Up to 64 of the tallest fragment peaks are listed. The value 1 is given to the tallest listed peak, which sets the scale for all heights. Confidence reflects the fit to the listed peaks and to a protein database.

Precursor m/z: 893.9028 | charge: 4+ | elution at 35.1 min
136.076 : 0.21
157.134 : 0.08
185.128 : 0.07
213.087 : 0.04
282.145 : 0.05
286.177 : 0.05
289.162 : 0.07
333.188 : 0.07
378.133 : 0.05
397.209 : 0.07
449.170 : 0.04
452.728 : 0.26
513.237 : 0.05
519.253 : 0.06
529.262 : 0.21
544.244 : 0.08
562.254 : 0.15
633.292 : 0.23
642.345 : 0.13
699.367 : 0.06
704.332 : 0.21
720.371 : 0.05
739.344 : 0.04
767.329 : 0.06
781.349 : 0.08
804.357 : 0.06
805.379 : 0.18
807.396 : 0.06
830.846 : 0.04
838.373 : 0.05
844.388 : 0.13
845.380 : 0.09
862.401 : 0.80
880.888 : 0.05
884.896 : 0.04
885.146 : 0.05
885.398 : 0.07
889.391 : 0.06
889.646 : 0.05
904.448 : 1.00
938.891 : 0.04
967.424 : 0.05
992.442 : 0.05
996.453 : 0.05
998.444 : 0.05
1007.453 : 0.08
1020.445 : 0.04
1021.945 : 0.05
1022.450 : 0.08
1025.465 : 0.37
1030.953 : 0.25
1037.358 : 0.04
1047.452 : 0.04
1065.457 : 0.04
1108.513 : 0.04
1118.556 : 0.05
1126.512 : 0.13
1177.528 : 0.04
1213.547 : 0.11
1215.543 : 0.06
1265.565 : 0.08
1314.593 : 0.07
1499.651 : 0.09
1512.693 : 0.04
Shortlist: {"ALTEM[Oxidation]PDYQAADERPNNQPTTSTYGTANTENR": "very strong, 99%"}
Elemental formula: C146H226N44O59S | Calculated mass: 3571.5757 Da | Mass error: +1.8 ppm | Matched intensity: 58% | Protein match: Condensin complex subunit dpy-26 (dpy-26, G5EGE9) | Location: 1091-1122 | Species: Caenorhabditis elegans | Measured neutral mass: 3571.582 Da | Residues whose order the peaks leave open: A1-L2, E4-M5, P6-Q9, A10-R14, P15-Q18, P19-T20, T29-E30, N31-R32
Assignments:
- immonium Y, 136.076
- a2, 157.134
- b2, 185.128
- int PD, 213.087
- b3, 286.177
- y2, 289.162
- int TEM[Oxidation], 378.133
- b4-H2O, 397.209
- y9(2+), 513.237
- y4, 519.253
- b5-H2O, 544.244
- b5, 562.254
- y5, 633.292
- y6, 704.332
- b14(2+), 804.357
- y7, 805.379
- y8-H2O, 844.388
- y8-NH3, 845.380
- y8, 862.401
- p-H2O(4+), 889.391
- p-NH3(4+), 889.646
- y9-H2O, 1007.453
- b18-H2O(2+), 1021.945
- b18-H2O(2+) M+1, 1022.450
- y9, 1025.465
- b18(2+), 1030.953
- b9-H2O, 1047.452
- b9, 1065.457
- y10, 1126.512
- y11, 1213.547
- b23-H2O(2+), 1265.565
- y12, 1314.593
- y14, 1512.693

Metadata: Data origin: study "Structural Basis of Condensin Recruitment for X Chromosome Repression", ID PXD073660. Organism: Caenorhabditis elegans. Sample details: treatment: BS3 cross-linking; dose: 0.5 mM BS3; extract: in-gel trypsin digest of cross-linked bands. The proteins underwent trypsin digestion. Mass spectrometer: Orbitrap Ascend.